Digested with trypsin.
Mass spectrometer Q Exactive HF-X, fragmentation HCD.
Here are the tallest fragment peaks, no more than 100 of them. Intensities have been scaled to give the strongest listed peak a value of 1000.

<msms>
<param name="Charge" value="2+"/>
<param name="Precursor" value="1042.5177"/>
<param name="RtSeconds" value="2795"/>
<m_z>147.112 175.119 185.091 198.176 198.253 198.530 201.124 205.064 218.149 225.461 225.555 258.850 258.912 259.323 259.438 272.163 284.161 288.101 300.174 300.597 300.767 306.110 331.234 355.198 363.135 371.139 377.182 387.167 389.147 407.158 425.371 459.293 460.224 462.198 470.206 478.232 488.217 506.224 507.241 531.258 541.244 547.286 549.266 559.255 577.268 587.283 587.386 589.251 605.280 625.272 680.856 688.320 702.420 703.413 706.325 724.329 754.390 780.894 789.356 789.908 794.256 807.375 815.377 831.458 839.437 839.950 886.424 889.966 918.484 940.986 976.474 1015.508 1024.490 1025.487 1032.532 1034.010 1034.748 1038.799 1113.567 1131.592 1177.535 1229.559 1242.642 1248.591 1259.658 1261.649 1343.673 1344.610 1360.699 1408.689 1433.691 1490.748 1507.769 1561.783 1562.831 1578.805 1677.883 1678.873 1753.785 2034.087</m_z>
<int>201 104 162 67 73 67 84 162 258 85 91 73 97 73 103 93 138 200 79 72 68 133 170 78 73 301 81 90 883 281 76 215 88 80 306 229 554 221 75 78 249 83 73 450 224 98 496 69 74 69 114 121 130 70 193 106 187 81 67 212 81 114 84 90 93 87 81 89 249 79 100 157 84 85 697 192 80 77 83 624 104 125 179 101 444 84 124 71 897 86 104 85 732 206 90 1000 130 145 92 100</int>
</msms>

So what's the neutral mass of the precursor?
Taking the proton mass 1.00728 off the m/z and then multiplying by 2 gives 2083.021 Da.

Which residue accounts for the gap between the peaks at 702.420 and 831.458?
The match is glutamate (E): gap 129.038, residue mass 129.043.

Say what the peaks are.
147.112: y1+
201.124: y2-NH3+
205.064: b2+
218.149: y2+
288.101: b3-H2O+
306.110: b3+
331.234: y3+
377.182: internal-FTQ
389.147: b4-H2O+
407.158: b4+
459.293: y5+
478.232: a5+
488.217: b5-H2O+
506.224: b5+
549.266: a6+
559.255: b6-H2O+
577.268: b6+
587.386: y6+
680.856: y13++
702.420: y7+
706.325: b7-H2O+
724.329: b7+
754.390: y14++
780.894: y15-H2O++
789.908: y15++
807.375: b8-H2O+
831.458: y8+
839.437: y16++
889.966: y17++
918.484: y9+
1015.508: y10-NH3+
1032.532: y10+
1034.010: p-NH3++
1131.592: y11+
1242.642: y12-NH3+
1259.658: y12+
1343.673: y13-NH3+
1360.699: y13+
1490.748: y14-NH3+
1507.769: y14+
1561.783: y15-NH3+
1578.805: y15+
1677.883: y16+
1678.873: y16+ isotope
1753.785: b17+

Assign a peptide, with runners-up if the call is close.
TCTTVAFTQVNSEDKGALAK
P(correct): 99%

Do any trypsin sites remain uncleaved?
1: after K15.